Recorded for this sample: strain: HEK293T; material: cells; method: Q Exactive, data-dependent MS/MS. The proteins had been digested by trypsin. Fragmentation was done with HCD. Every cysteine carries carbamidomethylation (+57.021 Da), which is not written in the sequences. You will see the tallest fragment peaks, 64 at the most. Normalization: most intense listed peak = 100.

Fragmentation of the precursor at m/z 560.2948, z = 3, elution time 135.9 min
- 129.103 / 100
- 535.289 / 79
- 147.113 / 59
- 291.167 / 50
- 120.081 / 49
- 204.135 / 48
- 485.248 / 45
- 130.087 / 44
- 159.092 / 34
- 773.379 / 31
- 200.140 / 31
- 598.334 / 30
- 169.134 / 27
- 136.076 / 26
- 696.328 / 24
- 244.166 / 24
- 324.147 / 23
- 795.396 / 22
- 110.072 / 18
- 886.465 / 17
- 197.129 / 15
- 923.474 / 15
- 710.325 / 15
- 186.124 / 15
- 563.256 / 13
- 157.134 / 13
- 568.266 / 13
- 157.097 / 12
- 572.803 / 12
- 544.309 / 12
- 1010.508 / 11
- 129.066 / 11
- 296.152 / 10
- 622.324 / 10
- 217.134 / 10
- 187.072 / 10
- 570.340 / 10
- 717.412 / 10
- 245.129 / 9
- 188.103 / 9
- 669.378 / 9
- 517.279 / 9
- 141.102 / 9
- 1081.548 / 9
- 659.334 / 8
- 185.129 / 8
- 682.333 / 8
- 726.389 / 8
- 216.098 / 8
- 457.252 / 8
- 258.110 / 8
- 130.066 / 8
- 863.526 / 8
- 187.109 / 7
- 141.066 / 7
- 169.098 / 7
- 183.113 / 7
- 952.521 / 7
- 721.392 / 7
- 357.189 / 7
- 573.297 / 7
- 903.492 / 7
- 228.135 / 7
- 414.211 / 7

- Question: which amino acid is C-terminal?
  K, that is, lysine.

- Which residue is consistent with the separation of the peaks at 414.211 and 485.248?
  Between the peaks lies a gap of 71.037, matching alanine (A), for which the residue mass is 71.037.

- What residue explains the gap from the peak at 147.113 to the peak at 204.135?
  The peaks are 57.022 apart, matching glycine (G) with residue mass 57.021.

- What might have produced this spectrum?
  * RAEGAIAGFRDPFSGK: 0.99

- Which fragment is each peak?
  120.08 [imm. F]; 129.07 [GA internal]; 129.10 [y1-H2O]; 130.09 [y1-NH3]; 147.11 [y1]; 157.13 [AI-CO internal]; 185.13 [AI internal]; 186.12 [y2-H2O]; 187.07 [EG internal]; 187.11 [y2-NH3]; 204.14 [y2]; 217.13 [PF-CO internal]; 245.13 [PF internal]; 258.11 [AEG internal]; 291.17 [y3]; 357.19 [b3]; 414.21 [b4]; 457.25 [a5]; 485.25 [b5]; 517.28 [y5-H2O]; 535.29 [y5]; 570.34 [a6]; 572.80 [b11++]; 598.33 [b6]; 726.39 [b8]; 1010.51 [y9]; 1081.55 [y10]

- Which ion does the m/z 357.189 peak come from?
  m/z 357.189 is assigned as b3, that is, the first 3 residues (RAE), charge 1+.

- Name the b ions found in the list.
  b3, b4, b5, b6, b8 and b11.